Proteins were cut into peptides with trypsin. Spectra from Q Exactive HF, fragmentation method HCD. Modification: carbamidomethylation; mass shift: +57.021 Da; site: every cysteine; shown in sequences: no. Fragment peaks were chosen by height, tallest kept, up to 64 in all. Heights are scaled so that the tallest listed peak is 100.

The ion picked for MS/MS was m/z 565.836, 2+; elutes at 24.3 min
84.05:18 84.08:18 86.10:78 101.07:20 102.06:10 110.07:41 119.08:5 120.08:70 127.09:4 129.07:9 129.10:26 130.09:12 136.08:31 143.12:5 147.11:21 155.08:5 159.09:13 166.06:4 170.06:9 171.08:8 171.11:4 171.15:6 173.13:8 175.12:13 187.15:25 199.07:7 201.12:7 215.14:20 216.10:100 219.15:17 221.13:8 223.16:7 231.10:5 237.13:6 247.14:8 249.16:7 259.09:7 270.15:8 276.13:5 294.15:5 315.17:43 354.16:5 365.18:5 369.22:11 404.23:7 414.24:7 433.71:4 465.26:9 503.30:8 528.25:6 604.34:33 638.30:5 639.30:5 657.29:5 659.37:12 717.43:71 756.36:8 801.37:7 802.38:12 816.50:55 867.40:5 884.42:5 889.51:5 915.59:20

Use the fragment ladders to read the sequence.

Precursor m/z = 565.836, charge = 2+, neutral mass = 1129.657 Da.

y ions: C-terminus first, starting mass water plus a proton (19.018):
y1 175.12: +156.10 = R
y3 404.23: +229.11 = possibly Q + T (order not shown)
y4 503.30: +99.07 = V
y5 604.34: +101.04 = T
y6 717.43: +113.09 = L/I
y7 816.50: +99.07 = V
The last y ion falls 314.16 short of MH+, which corresponds to possibly K + W (order not shown)

b ladder (N-terminus first), start = proton (1.007):
b2 216.10: +215.09 = possibly N + T, or Q + S (order not shown)
b3 315.17: +99.07 = V
b4 414.24: +99.07 = V

Combined: {215.09}VVLTV{229.11}R. These steps give only the mass of each gap. L = Leu or Ile.

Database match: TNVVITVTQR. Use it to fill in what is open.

The gap of 215.09 is TN, calculated 215.091.
The gap of 229.11 is TQ, calculated 229.106.
The peptide's calculated mass is 1129.646 Da.

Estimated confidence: 0.99
Interpreted peaks: b2 at 216.10; Imm-L/I at 86.10; y6 at 717.43; y7 at 816.50; b3 at 315.17; y5 at 604.34; internal IT-CO at 187.15; internal IT at 215.14; Imm-Q at 101.07; Imm-Q-NH3 at 84.05; y1 at 175.12; y4 at 503.30; internal TV-CO at 173.13; y3 at 404.23; b4 at 414.24; b2-NH3 at 199.07; internal TV at 201.12